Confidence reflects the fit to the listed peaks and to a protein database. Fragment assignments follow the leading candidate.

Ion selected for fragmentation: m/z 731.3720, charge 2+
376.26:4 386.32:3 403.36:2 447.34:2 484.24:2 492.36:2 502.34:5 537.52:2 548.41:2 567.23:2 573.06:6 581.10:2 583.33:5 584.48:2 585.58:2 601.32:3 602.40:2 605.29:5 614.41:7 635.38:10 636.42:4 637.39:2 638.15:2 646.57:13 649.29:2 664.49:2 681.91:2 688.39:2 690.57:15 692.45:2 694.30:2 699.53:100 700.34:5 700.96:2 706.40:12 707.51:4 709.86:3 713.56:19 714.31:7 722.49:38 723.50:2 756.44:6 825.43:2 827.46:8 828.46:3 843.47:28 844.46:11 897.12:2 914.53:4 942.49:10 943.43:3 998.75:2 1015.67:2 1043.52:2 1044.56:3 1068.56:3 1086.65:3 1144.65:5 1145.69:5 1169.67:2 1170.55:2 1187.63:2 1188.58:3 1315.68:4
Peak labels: 376.26: y3, 447.34: y4, 492.36: a5, 502.34: b5-H2O, 601.32: b6-H2O, 602.40: b6-H2O iso1, 635.38: y6, 636.42: y6 iso1, 646.57: y12 2+, 706.40: y7, 707.51: y7 iso1, 722.49: parent-H2O 2+, 756.44: b7, 827.46: b8, 828.46: b8 iso1, 843.47: y8, 844.46: y8 iso1, 914.53: b9, 942.49: y9, 943.43: y9 iso1, 1043.52: y10, 1068.56: b11-H2O, 1086.65: b11, 1144.65: y11, 1169.67: b12-H2O, 1170.55: b12-H2O iso1, 1187.63: b12, 1315.68: b13
Possible sequences: {"GLM(+15.99)TTVHASTATQK": 0.99}
Modified residues: oxidation on M3; Molecular formula: C60H104N18O22S; Calculated monoisotopic mass: 1460.7293 Da; Share of listed intensity explained: 46%; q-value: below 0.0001

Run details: Species listed for the study: Bathymodiolus thermophilus and Bathymodiolus azoricus. The sample: material: gill tissue. Digestion of the proteins employed trypsin. Fragment masses are of low resolution, good to about 0.5 m/z.